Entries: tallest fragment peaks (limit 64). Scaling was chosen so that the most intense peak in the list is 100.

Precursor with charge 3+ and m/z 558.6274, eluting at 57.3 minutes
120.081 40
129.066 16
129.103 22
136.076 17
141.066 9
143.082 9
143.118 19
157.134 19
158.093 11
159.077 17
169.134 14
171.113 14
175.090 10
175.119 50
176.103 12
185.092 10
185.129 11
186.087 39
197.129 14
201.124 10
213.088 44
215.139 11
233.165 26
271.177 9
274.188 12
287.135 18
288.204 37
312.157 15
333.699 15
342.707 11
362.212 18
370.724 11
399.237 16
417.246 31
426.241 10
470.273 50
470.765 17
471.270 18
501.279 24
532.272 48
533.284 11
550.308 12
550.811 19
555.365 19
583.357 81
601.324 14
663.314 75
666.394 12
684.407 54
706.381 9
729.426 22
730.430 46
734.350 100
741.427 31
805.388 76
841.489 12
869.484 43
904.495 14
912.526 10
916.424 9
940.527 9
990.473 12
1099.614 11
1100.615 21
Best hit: RIEALTGQAAMDELR - 99%
Mods: none
Matched intensity: 68%
Cleavages seen: 12 of 14
Source protein: Alanine--tRNA ligase (alaS, A1AZL6)
Position in protein: 705-719
Species: Paracoccus denitrificans
Neutral mass: 1672.860 Da
Order not shown by the fragments: R1-E3
Fragment assignments:
120.081 40 unknown
129.066 16 unknown
129.103 22 unknown
136.076 17 unknown
141.066 9 int. TG-H2O
143.082 9 int. AA
143.118 19 unknown
157.134 19 int. AL-CO
158.093 11 y1-NH3
159.077 17 int. TG
169.134 14 unknown
171.113 14 unknown
175.090 10 unknown
175.119 50 y1
176.103 12 unknown
185.092 10 unknown
185.129 11 int. AL
186.087 39 int. GQ
197.129 14 int. LT-H2O
201.124 10 unknown
213.088 44 unknown
215.139 11 int. LT
233.165 26 unknown
271.177 9 y2-NH3
274.188 12 unknown
287.135 18 int. TGQ
288.204 37 y2
312.157 15 unknown
333.699 15 b6-H2O^2
342.707 11 b6^2
362.212 18 b7-H2O^2
370.724 11 unknown
399.237 16 b3
417.246 31 y3
426.241 10 b8-H2O^2
470.273 50 b4
470.765 17 b9^2
471.270 18 b9^2 M+1
501.279 24 unknown
532.272 48 y4
533.284 11 unknown
550.308 12 unknown
550.811 19 unknown
555.365 19 a5
583.357 81 b5
601.324 14 unknown
663.314 75 y5
666.394 12 b6-H2O
684.407 54 b6
706.381 9 unknown
729.426 22 unknown
730.430 46 unknown
734.350 100 y6
741.427 31 b7
805.388 76 y7
841.489 12 a8
869.484 43 b8
904.495 14 unknown
912.526 10 a9
916.424 9 y8-NH3
940.527 9 b9
990.473 12 y9
1099.614 11 unknown
1100.615 21 unknown

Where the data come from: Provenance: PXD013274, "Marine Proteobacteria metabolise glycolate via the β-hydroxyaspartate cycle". Organism(s): Paracoccus denitrificans PD1222. Protease used: trypsin. Instrument: Q Exactive.